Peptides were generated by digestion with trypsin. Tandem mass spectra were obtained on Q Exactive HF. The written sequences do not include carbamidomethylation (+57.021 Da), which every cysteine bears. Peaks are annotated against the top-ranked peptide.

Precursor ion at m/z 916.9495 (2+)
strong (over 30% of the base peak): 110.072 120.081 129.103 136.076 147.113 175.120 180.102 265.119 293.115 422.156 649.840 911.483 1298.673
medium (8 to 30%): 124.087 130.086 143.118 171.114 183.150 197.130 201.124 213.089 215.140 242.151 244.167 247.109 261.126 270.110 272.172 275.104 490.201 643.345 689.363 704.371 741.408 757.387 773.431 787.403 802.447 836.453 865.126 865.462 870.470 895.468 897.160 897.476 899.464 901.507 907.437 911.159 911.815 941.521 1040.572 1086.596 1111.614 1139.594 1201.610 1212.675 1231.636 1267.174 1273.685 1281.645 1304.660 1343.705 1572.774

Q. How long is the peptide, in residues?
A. It has 16 residues.

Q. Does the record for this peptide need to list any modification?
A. Yes. What should be reported: oxidation on M2.

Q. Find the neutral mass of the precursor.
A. Take the m/z, subtract 1.00728, multiply what remains by 2, and you get 1831.884 Da.

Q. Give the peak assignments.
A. {"147.113": "y1 +K", "643.345": "y5", "757.387": "y6 +N", "870.470": "y7 +L", "941.521": "y8 +A", "1040.572": "y9 +V", "1111.614": "y10 +A", "1212.675": "y11 +T", "1343.705": "y12 +M", "1572.774": "y14 +ND", "261.126": "b2 +LM(+15.99)", "490.201": "b4 +ND", "129.103": "y1-H2O", "130.086": "y1-NH3", "197.130": "b2-CH4SO", "136.076": "Imm-Y"}

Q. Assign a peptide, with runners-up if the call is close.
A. {"LM(+15.99)NDMTAVALNYGIYK": 0.99}

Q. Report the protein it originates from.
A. Heat shock protein 105 kDa (HSPH1, Q92598), residues 170 to 185.

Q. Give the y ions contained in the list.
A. y1, y5, y6, y7, y8, y9, y10, y11, y12 and y14.

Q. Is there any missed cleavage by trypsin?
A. None were missed.

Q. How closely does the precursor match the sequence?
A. Against the calculated m/z of 916.9497, the error is -0.2 ppm.